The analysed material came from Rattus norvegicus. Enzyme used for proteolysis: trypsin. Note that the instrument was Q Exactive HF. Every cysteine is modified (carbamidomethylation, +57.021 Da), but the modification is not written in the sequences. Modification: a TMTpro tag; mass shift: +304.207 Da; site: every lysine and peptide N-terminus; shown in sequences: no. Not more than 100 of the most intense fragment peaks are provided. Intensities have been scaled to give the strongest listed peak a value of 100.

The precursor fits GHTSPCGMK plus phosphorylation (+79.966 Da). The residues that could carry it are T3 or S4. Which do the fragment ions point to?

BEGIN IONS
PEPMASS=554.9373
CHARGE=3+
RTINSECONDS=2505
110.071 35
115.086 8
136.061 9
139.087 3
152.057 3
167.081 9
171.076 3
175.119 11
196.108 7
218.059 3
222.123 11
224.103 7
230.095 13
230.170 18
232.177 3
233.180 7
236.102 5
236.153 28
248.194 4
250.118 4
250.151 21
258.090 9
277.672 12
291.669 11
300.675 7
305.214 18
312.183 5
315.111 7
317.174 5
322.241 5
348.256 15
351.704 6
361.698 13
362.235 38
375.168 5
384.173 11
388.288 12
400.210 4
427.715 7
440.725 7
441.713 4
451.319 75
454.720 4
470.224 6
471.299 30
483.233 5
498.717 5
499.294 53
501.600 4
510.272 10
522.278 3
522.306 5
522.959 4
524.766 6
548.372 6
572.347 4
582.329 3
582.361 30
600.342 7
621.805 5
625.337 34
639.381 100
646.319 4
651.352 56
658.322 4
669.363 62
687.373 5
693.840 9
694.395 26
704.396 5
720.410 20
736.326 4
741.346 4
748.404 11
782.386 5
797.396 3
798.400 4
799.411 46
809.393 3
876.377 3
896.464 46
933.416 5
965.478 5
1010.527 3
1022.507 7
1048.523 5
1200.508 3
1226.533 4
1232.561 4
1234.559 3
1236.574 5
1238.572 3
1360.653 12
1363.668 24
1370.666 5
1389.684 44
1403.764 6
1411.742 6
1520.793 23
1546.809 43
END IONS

b3++ at 300.675 and b3 at 600.342 can be explained by S4 but not by T3. Modification site S4, peptide GHTS[+79.9663]PCGMK.

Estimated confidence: secure, 99%
Interpreted peaks: y3 = 639.381, y1 = 451.319, b4-H3PO4 = 669.363, b2 = 499.294, y5 = 896.464, y4 = 799.411, b1 = 362.235, imm H = 110.071, y2 = 582.361, a2 = 471.299, b2++ = 250.151, whole tag = 305.214, internal-PC-CO = 230.095, b4++ = 384.173, b3-H2O++ = 291.669, internal-PC = 258.090, b3 = 600.342, b3++ = 300.675, internal-PCG = 315.111, y4-NH3 = 782.386, b4-H2O++ = 375.168, y6-H3PO4 = 965.478, y4++ = 400.210, a3 = 572.347, b3-H2O = 582.329, internal-CG = 218.059, p-H3PO4+++ = 522.278